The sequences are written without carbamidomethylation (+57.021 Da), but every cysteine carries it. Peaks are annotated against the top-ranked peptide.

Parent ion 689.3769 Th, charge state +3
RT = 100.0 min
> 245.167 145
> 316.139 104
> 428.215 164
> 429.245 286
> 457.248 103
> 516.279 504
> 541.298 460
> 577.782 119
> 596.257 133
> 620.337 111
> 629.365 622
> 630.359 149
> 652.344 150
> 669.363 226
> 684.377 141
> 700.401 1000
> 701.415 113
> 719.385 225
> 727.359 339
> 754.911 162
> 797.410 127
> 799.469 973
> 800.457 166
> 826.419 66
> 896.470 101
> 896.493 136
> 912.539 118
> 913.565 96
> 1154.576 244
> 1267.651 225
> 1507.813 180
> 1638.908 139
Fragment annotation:
b4	428.215
y4	429.245
y5	516.279
b5	541.298
y6	629.365
b6	669.363
y7	700.401
y14-NH3++	754.911
b7	797.410
y8	799.469
b8	896.493
y9	912.539
b10	1154.576
b11	1267.651
y14-H2O	1507.813
y15	1638.908
What it could be: {"GEQLLQQVEEIVALSGQPK": "99%"}
Chemical formula: C90H152N24O31 | Calculated mass: 2065.1055 Da | Error: +1.6 ppm | Matched intensity: 71% | Cleavages seen: 11 of 18 | Order not fixed by the main ion series: G1-L4, G16-K19

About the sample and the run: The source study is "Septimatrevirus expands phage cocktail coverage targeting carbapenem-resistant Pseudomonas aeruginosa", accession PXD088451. Peptides were generated by digestion with trypsin. What were the spectra measured on? timsTOF HT.